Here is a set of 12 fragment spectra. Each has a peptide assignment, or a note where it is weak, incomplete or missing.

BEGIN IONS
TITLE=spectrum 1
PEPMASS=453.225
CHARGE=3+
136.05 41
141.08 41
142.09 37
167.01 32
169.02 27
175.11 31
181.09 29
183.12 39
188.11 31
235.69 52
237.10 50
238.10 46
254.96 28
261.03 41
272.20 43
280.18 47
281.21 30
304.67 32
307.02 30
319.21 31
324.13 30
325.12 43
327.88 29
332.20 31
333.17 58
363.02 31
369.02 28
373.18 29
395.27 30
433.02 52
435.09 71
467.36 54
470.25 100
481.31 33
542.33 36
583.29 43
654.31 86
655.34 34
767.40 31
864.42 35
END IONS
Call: APSAS(ph)PLAIHASR 0.90; or APS(ph)ASPLAIHASR 0.10
The peaks do not settle the modification site.
Labelled peaks (best match): 141.08 a2, 169.02 b2, 175.11 y1, 327.88 y6++, 333.17 y3, 433.02 y8++, 470.25 y4, 583.29 y5, 654.31 y6, 655.34 y6 M+1, 767.40 y7, 864.42 y8

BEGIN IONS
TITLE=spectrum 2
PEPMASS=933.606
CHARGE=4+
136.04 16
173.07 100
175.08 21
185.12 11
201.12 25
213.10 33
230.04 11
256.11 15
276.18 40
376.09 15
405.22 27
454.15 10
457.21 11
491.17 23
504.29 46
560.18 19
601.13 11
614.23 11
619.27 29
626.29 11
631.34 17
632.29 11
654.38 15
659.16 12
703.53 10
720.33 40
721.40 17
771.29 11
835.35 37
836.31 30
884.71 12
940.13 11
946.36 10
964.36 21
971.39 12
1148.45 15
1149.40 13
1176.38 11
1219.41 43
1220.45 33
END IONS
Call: unidentified

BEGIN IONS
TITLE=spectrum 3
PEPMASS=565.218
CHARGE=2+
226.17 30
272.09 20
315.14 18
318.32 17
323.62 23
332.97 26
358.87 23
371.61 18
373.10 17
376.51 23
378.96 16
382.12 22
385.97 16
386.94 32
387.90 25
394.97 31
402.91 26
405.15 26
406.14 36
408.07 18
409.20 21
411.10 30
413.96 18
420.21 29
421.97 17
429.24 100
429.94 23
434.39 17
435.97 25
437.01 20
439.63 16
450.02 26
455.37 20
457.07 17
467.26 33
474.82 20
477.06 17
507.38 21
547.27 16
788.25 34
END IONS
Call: SSS(ph)GSTHSGSR 0.30; or SSSGS(ph)THSGSR 0.25; or SSSGST(ph)HSGSR 0.20; or S(ph)SSGSTHSGSR 0.05; or another sequence or form 0.20
The peaks do not settle the modification site.
Labelled peaks (best match): 272.09 y5++, 394.97 y8++, 406.14 y4, 429.24 b10-H3PO4++ or y9-H3PO4++, 788.25 y8

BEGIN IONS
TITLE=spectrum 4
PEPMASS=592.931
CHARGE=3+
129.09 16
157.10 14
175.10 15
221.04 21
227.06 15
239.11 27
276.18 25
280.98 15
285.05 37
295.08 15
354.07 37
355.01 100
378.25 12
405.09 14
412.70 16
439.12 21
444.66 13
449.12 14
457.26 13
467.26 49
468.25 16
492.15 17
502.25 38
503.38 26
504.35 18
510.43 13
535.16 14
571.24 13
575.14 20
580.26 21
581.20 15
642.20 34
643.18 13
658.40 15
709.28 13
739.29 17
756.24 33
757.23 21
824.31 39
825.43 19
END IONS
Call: THDILEDVNAS(ph)PETR 0.99
Labelled peaks: 157.10 y1-H2O, 175.10 y1, 221.04 b2-H2O, 239.11 b2, 276.18 y2, 354.07 b3, 355.01 b6++, 405.09 y3, 412.70 b7++, 449.12 b4-H2O, 467.26 b4, 468.25 b4 M+1, 502.25 y4, 510.43 b9-H2O++, 535.16 y9++, 571.24 y5-H3PO4, 580.26 b5, 709.28 b6, 824.31 b7, 825.43 b7 M+1

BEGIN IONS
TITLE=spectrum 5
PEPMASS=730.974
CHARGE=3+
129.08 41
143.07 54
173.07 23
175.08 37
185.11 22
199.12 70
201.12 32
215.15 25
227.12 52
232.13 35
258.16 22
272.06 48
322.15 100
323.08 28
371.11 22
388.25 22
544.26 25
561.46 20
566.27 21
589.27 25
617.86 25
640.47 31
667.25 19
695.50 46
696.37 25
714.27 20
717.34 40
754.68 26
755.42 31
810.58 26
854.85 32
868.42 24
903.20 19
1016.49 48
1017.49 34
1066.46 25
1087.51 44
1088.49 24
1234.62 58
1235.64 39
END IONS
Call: AAELAETQS(ph)EEEKEEDFR 0.90; or AAELAET(ph)QSEEEKEEDFR 0.10
The peaks do not settle the modification site.
Labelled peaks (best match): 143.07 b2, 175.08 y1, 272.06 b3, 322.15 y2, 566.27 y4, 640.47 y10-H3PO4++ or y15+++, 754.68 y12-H3PO4++, 854.85 y14-H3PO4++, 868.42 y13++

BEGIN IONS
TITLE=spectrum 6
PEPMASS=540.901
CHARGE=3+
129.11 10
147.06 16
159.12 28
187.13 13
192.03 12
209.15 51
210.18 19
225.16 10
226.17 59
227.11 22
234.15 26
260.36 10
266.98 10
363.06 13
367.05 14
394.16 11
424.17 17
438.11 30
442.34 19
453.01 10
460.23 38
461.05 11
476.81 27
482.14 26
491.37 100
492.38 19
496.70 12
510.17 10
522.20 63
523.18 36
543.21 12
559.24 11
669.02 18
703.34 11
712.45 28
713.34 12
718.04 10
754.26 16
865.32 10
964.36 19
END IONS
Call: VSSETHQGPGT(ph)PESK 0.98
Labelled peaks: 129.11 y1-H2O, 147.06 y1, 159.12 a2, 187.13 b2, 234.15 y2, 363.06 y3, 460.23 y4, 461.05 y4 M+1, 543.21 y5-H3PO4, 559.24 y10++, 669.02 y13-H3PO4++, 712.45 y14-H3PO4++, 718.04 y13++

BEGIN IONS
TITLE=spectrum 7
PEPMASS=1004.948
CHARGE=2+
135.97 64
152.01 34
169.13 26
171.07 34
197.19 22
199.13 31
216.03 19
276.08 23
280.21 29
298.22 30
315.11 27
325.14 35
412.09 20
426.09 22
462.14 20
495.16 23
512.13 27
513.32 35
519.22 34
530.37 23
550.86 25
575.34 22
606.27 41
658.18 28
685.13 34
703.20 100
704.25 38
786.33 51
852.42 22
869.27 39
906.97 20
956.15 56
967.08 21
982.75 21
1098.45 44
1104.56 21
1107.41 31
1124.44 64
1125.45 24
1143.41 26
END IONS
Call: TPVQSQQPSATT(ph)PSGADEK 0.60; or TPVQS(ph)QQPSATTPSGADEK 0.20; or TPVQSQQPS(ph)ATTPSGADEK 0.10; or TPVQSQQPSAT(ph)TPSGADEK 0.10
The peaks do not settle the modification site.
Labelled peaks (best match): 171.07 a2, 199.13 b2, 276.08 y2, 280.21 b3-H2O, 298.22 b3, 426.09 b4, 462.14 y4, 495.16 b5-H2O, 513.32 b5, 519.22 y5, 606.27 y6, 685.13 y13++, 703.20 y7, 704.25 y7 M+1, 786.33 y8-H3PO4, 956.15 precursor-H3PO4++, 1143.41 y11

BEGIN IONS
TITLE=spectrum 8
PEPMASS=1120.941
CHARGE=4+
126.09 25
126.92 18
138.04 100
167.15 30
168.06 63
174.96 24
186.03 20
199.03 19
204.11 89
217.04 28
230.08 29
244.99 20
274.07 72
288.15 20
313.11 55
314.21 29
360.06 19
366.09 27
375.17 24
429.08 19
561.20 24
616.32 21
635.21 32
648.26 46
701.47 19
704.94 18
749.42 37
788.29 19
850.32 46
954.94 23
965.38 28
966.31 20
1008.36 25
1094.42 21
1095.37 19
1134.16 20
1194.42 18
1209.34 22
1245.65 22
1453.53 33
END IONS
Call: no reliable match

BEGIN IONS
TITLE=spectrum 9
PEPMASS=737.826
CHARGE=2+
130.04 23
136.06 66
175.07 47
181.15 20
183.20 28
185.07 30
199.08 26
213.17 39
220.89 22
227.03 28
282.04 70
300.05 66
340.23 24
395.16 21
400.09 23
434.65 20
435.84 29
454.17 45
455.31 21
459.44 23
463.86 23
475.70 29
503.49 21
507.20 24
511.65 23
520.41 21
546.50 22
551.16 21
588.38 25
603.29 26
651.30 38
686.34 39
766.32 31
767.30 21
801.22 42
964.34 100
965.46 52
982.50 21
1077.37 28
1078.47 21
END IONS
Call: DPSIYDT(ph)LESVR 0.70; or DPSIYDTLES(ph)VR 0.25
The peaks do not settle the modification site.
Labelled peaks (best match): 136.06 Imm-Y, 175.07 y1, 185.07 a2, 213.17 b2, 282.04 b3-H2O, 300.05 b3, 395.16 b4-H2O, 588.38 y9++, 603.29 y5, 686.34 y6-H3PO4, 801.22 y7-H3PO4, 964.34 y8-H3PO4, 965.46 y8-H3PO4 M+1, 1077.37 y9-H3PO4, 1078.47 y9-H3PO4 M+1

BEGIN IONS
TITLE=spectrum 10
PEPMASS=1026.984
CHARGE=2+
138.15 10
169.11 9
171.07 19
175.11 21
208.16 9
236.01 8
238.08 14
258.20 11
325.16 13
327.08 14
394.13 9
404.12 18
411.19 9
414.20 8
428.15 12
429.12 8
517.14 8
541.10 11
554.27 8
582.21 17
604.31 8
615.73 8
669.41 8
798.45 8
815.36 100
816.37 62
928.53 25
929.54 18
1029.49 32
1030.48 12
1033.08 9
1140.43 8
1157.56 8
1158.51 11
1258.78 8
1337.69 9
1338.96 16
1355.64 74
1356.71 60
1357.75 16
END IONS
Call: STSSS(ph)PAPTQTLPNSITQR 0.45; or S(ph)TSSSPAPTQTLPNSITQR 0.25; or STSS(ph)SPAPTQTLPNSITQR 0.10; or ST(ph)SSSPAPTQTLPNSITQR 0.10
The peaks do not settle the modification site.
Labelled peaks (best match): 171.07 b2-H2O, 175.11 y1, 404.12 y3, 517.14 y4, 604.31 y5, 669.41 y12-H2O++, 815.36 y7, 816.37 y7 M+1, 928.53 y8, 929.54 y8 M+1, 1029.49 y9, 1030.48 y9 M+1, 1140.43 b12-H3PO4, 1157.56 y10, 1258.78 y11, 1337.69 y12-H2O, 1355.64 y12, 1356.71 y12 M+1

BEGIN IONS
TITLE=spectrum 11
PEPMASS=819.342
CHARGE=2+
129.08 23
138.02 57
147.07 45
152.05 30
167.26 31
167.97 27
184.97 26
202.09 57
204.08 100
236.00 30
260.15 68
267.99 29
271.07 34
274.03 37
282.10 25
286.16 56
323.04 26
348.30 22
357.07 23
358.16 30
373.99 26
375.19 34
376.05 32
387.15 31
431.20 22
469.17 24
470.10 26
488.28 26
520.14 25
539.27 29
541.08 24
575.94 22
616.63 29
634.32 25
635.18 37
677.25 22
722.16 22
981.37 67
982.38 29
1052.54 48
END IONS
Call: no reliable match

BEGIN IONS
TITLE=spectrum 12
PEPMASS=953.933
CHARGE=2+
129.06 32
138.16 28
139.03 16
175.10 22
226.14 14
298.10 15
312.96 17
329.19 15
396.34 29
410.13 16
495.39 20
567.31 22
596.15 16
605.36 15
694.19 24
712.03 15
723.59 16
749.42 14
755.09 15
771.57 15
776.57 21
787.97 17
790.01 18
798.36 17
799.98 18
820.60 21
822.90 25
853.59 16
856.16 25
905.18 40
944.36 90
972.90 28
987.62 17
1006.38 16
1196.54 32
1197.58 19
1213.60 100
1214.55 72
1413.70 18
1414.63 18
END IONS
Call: unknown

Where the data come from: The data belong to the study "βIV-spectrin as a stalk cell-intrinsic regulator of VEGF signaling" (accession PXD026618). Source species: Mus musculus. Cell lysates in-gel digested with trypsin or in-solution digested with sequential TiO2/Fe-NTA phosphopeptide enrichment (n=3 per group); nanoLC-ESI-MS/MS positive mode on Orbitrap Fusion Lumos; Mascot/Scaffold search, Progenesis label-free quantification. Mass spectrometer used: Orbitrap Fusion Lumos. Fragment masses are of low resolution, good to about 0.5 m/z.